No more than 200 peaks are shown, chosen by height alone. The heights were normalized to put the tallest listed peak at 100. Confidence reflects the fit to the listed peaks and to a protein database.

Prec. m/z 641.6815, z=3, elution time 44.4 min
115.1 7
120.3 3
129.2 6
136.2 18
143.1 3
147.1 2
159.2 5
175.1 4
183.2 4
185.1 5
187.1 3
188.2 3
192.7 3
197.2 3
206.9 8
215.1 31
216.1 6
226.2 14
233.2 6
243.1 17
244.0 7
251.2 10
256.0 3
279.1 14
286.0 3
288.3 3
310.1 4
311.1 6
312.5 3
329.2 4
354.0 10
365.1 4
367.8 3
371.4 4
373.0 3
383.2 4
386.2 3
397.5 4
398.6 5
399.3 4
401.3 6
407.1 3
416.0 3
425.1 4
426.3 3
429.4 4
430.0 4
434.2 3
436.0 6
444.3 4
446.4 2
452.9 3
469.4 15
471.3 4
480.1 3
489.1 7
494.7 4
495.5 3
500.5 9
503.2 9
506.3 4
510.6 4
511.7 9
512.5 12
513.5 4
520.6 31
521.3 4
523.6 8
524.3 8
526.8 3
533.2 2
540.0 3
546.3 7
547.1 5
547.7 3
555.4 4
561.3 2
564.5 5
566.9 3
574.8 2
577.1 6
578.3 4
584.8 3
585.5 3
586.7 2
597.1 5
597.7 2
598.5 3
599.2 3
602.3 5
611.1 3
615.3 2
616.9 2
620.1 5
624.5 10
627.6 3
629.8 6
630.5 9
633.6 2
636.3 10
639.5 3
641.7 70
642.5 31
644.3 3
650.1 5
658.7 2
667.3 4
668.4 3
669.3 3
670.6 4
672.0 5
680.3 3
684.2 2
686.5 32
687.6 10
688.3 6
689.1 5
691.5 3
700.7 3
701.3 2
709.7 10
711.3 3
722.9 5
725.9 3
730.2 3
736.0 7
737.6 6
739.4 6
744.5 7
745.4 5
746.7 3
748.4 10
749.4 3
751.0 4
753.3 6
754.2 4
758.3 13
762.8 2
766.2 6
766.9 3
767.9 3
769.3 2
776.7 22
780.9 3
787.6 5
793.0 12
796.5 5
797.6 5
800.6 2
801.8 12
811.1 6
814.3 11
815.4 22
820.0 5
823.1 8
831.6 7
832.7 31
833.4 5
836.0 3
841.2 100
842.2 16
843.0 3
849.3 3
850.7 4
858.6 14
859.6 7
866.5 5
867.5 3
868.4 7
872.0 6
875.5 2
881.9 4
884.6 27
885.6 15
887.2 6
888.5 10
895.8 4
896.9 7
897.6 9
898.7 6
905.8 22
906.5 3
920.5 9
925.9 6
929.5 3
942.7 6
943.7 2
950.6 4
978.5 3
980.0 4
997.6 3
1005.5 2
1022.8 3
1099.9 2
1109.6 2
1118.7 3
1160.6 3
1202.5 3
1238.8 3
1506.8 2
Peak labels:
y15++: 841.2
y6: 686.5
a2: 215.1
y9++: 520.6
b8: 884.6
y14++: 776.7
y16++: 905.8
b2: 243.1
b8 iso1: 885.6
y7: 814.3
y6 iso1: 687.6
y4: 500.5
y1: 175.1
y2: 288.3
b10: 1109.6
Ranked matches:
1) LEEGRTPTPQQGEVLLR (0.99)
Formula: C82H139N25O28 | Monoisotopic mass: 1922.0221 Da | Precursor mass error: +0.3 ppm | Share of listed intensity explained: 24% | Bond coverage: 9 of 16 | Residues whose order the peaks leave open: G4-T8, P9-Q10, G12-E13, V14-L15

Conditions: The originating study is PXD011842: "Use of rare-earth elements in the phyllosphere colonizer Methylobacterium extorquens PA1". Sample: Methylorubrum extorquens PA1. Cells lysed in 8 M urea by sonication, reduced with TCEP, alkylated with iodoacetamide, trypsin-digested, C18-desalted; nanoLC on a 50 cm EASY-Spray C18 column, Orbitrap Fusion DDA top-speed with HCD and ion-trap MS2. Experimental condition: strain: PA1; material: bacterial cells; setting: in planta (Arabidopsis thaliana phyllosphere). The protein sample was treated with trypsin for digestion. Fragment spectra were generated by HCD and measured on Orbitrap Fusion. The fragment scans are low resolution (about ±0.5 m/z).